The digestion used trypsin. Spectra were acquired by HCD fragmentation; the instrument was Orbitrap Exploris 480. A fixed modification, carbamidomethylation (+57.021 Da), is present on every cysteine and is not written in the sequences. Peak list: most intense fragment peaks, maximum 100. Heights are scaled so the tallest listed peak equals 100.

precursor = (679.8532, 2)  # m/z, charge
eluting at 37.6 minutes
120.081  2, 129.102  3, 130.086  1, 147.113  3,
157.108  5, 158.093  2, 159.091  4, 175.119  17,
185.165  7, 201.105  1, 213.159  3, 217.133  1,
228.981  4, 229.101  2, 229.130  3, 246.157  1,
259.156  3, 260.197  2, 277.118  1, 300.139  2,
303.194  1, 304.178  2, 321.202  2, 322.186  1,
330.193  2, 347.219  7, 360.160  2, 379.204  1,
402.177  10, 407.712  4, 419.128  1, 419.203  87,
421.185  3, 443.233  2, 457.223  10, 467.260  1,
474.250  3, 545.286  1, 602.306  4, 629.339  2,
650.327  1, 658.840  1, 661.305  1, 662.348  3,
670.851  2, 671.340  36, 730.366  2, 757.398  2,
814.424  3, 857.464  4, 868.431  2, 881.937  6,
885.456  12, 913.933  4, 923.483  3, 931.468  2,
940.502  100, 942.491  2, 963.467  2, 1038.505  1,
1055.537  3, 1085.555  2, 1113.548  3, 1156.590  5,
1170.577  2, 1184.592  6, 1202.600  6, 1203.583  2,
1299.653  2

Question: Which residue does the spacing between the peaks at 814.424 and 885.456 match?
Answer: Observed 71.032, residue mass 71.037, matched to alanine (A).

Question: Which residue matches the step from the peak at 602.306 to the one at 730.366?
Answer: Between the peaks lies a gap of 128.060, matching glutamine (Q), for which the residue mass is 128.059.

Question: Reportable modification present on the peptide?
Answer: No, there is none to report.

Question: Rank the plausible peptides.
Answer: RFDPLQGAPMAR
Certainty: 0.99
Alternatives: -

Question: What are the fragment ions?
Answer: 940.502: y9; 419.203: b3; 671.340: precursor-NH3^2; 175.119: y1; 885.456: b8; 457.223: y4-NH3; 402.177: b3-NH3; 1184.592: b11; 1202.600: y11; 157.108: y1-H2O; 1156.590: a11; 857.464: a8; 602.306: y6; 407.712: b7^2; 474.250: y4; 923.483: y9-NH3; 229.130: y2-NH3; 814.424: b7; 1055.537: y10; 1113.548: b10; 304.178: b2; 730.366: y7; 300.139: internal-APM; 868.431: b8-NH3; 670.851: precursor-H2O^2; 120.081: Imm-F; 229.101: internal-PM; 629.339: b5; 443.233: b8^2; 158.093: y1-NH3; 1085.555: a10; 757.398: b6; 246.157: y2; 379.204: b6^2; 545.286: y5; 1038.505: y10-NH3; 201.105: internal-PM-CO; 467.260: internal-PLQGA